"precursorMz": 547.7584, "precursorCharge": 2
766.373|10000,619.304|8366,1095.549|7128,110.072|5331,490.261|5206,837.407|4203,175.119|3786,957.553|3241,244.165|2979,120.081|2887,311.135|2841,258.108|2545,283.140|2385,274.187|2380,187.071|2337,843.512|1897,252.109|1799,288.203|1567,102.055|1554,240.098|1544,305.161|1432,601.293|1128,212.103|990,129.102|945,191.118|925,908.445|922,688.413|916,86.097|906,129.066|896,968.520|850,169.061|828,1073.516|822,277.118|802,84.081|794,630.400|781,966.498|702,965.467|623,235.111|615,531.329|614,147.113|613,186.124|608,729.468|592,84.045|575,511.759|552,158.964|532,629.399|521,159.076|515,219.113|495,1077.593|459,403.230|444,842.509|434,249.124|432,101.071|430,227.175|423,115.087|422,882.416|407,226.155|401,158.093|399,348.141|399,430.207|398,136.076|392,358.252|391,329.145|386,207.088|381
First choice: EGAAFESEVR (99%)
Mods: none | Molecular formula: C46H71N13O18 | Calculated mass: 1093.5040 Da | Mass error: -1.6 ppm | Bond coverage: 9 of 9 | Source protein: Putative Uncharacterized membrane-associated protein (NVIE_015120, A0A060HRC9) | Neutral mass: 1093.502 Da | Order not shown by the fragments: none
Ion assignments:
84.045,Imm-E-H2O
101.071,internal-GA-CO
102.055,a1
120.081,Imm-F
129.066,internal-GA
158.093,y1-NH3
159.076,a2
169.061,b2-H2O
175.119,y1
187.071,b2
191.118,internal-AF-CO
219.113,internal-AF
240.098,b3-H2O
249.124,internal-FE-CO
258.108,b3
274.187,y2
277.118,internal-FE
311.135,b4-H2O
329.145,b4
403.230,y3
490.261,y4
601.293,y5-H2O
619.304,y5
766.373,y6
837.407,y7
908.445,y8
965.467,y9

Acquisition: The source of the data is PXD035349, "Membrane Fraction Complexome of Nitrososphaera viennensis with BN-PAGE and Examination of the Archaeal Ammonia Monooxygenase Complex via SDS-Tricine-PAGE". Material from Nitrososphaera viennensis EN76 was analysed. Conditions of this sample: strain: EN76; material: membrane fraction; medium: freshwater medium with ammonium chloride and pyruvate; setting: continuous bioreactor culture; extract: n-dodecyl-beta-D-maltoside solubilised membrane proteins, gel bands. The sample was digested using trypsin. MS used: Q Exactive HF. Fragments with a clear isotope pattern were recalculated as singly charged ions.